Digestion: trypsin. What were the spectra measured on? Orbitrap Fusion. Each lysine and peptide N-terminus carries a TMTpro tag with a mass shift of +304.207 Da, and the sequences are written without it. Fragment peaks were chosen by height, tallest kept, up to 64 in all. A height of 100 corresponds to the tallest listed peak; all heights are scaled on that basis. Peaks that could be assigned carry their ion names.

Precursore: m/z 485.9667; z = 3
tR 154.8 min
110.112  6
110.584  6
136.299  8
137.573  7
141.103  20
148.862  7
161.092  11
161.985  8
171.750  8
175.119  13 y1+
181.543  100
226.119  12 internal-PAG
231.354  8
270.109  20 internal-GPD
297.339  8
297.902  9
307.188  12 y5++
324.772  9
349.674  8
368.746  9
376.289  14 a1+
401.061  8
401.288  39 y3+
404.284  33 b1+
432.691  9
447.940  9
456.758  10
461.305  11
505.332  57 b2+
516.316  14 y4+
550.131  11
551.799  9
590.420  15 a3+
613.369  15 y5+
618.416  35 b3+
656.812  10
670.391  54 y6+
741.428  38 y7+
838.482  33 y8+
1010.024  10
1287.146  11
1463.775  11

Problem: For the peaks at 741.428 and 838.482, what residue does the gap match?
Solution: The step is 97.054; proline (P) has residue mass 97.053 and matches it.

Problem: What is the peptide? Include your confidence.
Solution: VTLPAGPDILR - 0.99

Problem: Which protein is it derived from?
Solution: Protein MAL2 (Mal2, Q8BI08), residues 22 to 32.

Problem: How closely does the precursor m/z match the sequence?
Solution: With a calculated m/z of 485.9667, the error comes to +0.1 ppm.

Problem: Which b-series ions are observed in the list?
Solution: b1, b2 and b3.